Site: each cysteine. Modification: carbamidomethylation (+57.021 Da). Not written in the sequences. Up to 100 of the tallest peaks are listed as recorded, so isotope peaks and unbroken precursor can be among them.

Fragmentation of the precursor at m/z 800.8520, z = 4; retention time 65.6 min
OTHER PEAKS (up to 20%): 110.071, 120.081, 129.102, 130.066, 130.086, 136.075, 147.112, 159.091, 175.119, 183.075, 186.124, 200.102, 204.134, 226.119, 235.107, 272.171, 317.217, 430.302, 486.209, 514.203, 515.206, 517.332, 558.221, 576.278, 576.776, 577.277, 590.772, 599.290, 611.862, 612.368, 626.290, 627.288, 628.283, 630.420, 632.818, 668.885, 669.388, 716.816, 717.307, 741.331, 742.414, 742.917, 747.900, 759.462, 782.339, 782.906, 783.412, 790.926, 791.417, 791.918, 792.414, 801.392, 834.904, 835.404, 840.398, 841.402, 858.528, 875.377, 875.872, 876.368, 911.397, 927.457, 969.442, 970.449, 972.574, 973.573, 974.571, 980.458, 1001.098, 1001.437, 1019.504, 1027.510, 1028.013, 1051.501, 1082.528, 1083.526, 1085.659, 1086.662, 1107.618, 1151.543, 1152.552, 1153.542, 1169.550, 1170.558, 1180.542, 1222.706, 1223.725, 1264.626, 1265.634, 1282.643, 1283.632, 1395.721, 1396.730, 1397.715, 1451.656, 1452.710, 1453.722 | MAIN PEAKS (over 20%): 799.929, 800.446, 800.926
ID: AQQFYRDAAEAEAWMGEQELHM[+15.9949]MGQEK, low, 55% or AQQFYRDAAEAEAWMGEQELHMM[+15.9949]GQEK, low, 40%
Positional isomers that this scan does not fully resolve.
Measured neutral mass: 3199.379 Da
Fragment annotation (best match): 110.071 -> immonium H, 120.081 -> immonium F, 129.102 -> y1-H2O, 130.066 -> y2-NH3++, 130.086 -> y1-NH3, 136.075 -> immonium Y, 147.112 -> y1, 159.091 -> immonium W, 183.075 -> b2-NH3, 200.102 -> b2, 590.772 -> b10++, 626.290 -> b11++, 716.816 -> y12++, 717.307 -> y18+++, 782.339 -> y13++, 875.377 -> y14++, 875.872 -> y14++ isotope, 876.368 -> y14++ 2nd isotope, 980.458 -> b8, 1001.098 -> y25+++, 1001.437 -> y25+++ isotope, 1051.501 -> b9, 1180.542 -> b10, 1451.656 -> b13
Further peaks fit a co-eluting peptide: DFNHINVELSLLGK, 2+, precursor 799.93. Ions: 204.134 -> y2, 317.217 -> y3, 430.302 -> y4, 514.203 -> b4, 517.332 -> y5, 627.288 -> b5, 630.420 -> y6, 741.331 -> b6, 759.462 -> y7, 840.398 -> b7, 858.528 -> y8, 969.442 -> b8, 972.574 -> y9, 1082.528 -> b9, 1085.659 -> y10, 1222.706 -> y11, 1282.643 -> b11, 1395.721 -> b12

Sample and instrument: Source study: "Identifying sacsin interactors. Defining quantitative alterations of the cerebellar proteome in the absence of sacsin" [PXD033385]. Species listed for the study: Homo sapiens and Mus musculus. Mouse cerebellum lysed in 8 M urea, in-solution trypsin digestion, label-free nLC-ESI-MS/MS on Orbitrap Exploris 480; sacsin immunoprecipitation eluates from differentiated SH-SY5Y cells analysed on Q Exactive HF. Sample conditions: strain: C57BL/6; material: cerebellum; genotype: wild type; extract: whole tissue lysate (8 M urea); method: Orbitrap Exploris 480. Cleaved with trypsin. The peptide ions were fragmented by HCD.